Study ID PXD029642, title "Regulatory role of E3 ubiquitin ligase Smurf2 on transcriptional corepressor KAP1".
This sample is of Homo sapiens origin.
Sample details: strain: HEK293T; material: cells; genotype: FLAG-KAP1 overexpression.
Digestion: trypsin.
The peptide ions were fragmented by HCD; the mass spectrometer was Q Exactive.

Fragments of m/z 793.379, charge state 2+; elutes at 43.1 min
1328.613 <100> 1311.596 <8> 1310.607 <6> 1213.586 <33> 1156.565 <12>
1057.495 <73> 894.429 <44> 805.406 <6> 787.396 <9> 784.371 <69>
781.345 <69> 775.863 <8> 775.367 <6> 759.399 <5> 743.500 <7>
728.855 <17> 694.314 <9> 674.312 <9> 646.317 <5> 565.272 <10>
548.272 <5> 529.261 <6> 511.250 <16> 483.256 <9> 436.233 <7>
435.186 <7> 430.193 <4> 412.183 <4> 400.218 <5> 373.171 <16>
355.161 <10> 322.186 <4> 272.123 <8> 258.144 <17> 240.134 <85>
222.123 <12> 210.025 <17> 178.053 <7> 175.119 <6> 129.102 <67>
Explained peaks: 175.119 is y1; 322.186 is y2; 436.233 is y3; 565.272 is y4; 694.314 is y5; 781.345 is y6; 894.429 is y7; 1057.495 is y8; 1156.565 is y9; 1213.586 is y10; 1328.613 is y11; 728.855 is y12²⁺; 258.144 is b2; 373.171 is b3; 430.193 is b4; 529.261 is b5; 805.406 is b7; 1310.607 is y11-H2O; 240.134 is b2-H2O; 355.161 is b3-H2O; 412.183 is b4-H2O; 674.312 is b6-H2O; 787.396 is b7-H2O; 784.371 is precursor-H2O²⁺; 272.123 is int. N[Deamidated]GV; 400.218 is int. KN[Deamidated]GV; 435.186 is int. N[Deamidated]GVY
Proposed peptide: EKN[Deamidated]GVYISEENFR
ID confidence: 0.99
Calculated mass: 1584.7420 Da
Share of listed intensity explained: 79%
Cleavages seen: 12 of 12
Protein match: Kinesin-like protein KIF11 (KIF11, P52732)
Residues: 394-406
Measured neutral mass: 1584.743 Da